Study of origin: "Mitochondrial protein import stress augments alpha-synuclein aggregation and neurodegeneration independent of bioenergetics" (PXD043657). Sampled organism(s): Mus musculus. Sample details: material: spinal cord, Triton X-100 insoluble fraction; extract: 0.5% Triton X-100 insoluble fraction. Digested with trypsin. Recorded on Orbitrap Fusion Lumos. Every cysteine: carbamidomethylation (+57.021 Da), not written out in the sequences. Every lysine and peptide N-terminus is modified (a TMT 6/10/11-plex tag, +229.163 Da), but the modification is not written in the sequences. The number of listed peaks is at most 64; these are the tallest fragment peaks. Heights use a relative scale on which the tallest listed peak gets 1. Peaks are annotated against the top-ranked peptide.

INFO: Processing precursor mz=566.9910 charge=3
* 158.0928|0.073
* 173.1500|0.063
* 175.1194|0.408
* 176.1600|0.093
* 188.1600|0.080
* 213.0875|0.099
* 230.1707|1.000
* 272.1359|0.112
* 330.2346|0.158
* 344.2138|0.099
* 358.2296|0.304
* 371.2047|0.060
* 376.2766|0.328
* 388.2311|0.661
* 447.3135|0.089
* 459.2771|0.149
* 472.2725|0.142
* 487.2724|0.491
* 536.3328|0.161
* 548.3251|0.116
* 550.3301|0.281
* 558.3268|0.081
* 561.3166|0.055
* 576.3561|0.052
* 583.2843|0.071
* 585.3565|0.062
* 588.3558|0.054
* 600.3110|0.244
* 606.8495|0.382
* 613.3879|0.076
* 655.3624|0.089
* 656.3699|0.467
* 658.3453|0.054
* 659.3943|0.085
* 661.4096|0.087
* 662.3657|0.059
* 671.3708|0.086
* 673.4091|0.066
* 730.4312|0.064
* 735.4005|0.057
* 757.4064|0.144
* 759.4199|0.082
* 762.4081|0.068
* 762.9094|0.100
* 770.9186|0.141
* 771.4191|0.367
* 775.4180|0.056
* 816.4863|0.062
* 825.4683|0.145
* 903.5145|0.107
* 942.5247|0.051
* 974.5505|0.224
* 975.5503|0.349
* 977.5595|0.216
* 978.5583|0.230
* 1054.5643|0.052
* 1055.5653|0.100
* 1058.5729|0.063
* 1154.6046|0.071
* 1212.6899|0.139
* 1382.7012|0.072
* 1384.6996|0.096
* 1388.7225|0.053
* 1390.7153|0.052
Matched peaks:
| m/z | ion |
|---|---|
| 175.1194 | y(1)+ |
| 388.2311 | y(3)+ |
| 600.3110 | y(5)+ |
| 558.3268 | y(8)++ |
| 1212.6899 | y(9)+ |
| 606.8495 | y(9)++ |
| 671.3708 | y(10)++ |
| 358.2296 | b(1)+ |
| 487.2724 | b(2)+ |
| 655.3624 | b(4)+ |
| 550.3301 | b(6)++ |
| 656.3699 | b(8)++ |
| 158.0928 | y(1)-NH3+ |
| 272.1359 | y(2)-NH3+ |
| 371.2047 | y(3)-NH3+ |
| 583.2843 | y(5)-NH3+ |
| 662.3657 | y(10)-H2O++ |
| 330.2346 | a(1)+ |
| 459.2771 | a(2)+ |
| 561.3166 | precursor-NH3+++ |
| 213.0875 | internal PD |
| 613.3879 | internal PASK |
| 825.4683 | internal PASKPD |
| 230.1707 | intact tag |
Rank 1: QEPASKPDVNR
Reliability: very strong, 99%
Mods: only the fixed ones
Calculated mass: 1697.9466 Da
Error: +2.7 ppm
Bonds covered: 7 of 10
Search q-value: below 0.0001
Organism: Mus musculus